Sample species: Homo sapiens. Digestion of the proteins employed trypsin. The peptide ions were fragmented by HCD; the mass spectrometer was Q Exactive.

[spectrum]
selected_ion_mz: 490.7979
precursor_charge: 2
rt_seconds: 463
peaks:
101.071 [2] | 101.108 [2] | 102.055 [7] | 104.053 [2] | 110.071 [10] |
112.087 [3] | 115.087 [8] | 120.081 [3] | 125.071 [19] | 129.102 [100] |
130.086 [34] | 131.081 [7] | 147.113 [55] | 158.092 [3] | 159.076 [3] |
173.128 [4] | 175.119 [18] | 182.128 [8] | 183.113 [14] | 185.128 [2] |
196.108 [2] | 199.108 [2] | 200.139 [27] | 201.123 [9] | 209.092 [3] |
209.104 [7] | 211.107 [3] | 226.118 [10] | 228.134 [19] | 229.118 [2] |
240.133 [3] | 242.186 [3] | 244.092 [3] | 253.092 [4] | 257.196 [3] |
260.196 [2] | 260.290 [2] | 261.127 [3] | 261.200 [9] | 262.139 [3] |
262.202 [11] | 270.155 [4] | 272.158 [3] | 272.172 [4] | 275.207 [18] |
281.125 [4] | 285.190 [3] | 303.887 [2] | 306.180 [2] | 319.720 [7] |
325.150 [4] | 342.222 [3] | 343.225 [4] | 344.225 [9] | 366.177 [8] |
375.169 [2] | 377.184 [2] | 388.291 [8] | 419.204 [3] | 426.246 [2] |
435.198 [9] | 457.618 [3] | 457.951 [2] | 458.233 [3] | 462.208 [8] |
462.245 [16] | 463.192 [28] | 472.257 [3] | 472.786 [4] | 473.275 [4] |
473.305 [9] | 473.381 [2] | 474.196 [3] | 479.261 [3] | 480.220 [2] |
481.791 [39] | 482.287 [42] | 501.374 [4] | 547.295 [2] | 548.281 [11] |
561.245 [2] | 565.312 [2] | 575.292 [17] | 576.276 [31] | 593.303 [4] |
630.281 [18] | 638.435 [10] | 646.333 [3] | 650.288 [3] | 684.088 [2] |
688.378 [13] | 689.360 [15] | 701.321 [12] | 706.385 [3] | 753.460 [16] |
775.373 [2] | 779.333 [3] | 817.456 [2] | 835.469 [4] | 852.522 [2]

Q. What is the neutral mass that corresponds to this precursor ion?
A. 979.581 Da, which is the difference m/z − 1.00728 multiplied by 2.

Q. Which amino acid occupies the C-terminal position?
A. Residue: lysine (K).

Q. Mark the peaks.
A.
129.10 → y_1-H2O
147.11 → y_1
482.29 → prec-NH3 2+
481.79 → prec-H2O 2+
130.09 → y_1-NH3
576.28 → b_5-NH3
463.19 → b_4-NH3
200.14 → a_2
228.13 → b_2
275.21 → y_2
575.29 → b_5-H2O
753.46 → y_6
689.36 → b_6-NH3
688.38 → b_6-H2O
638.44 → y_5
110.07 → immonium H
366.18 → int DHL
462.21 → b_4-H2O
388.29 → y_3
319.72 → y_5 2+
253.09 → int DH
593.30 → b_5
501.37 → y_4
325.15 → b_3-H2O
706.39 → b_6
257.20 → y_2-H2O
242.19 → int IK
479.26 → int DHLI
211.11 → b_2-NH3
852.52 → y_7
817.46 → b_7-NH3
480.22 → b_4
101.11 → immonium K
565.31 → a_5
101.07 → a_1

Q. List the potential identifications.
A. QVDHLIKK
Estimated confidence: almost certain, 99%
Not ruled out: none close

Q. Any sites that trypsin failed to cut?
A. Missed sites: 1, after K7.

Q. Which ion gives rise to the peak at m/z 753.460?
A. m/z 753.460 corresponds to y_6, i.e. the last 6 residues (DHLIKK), charge 1+.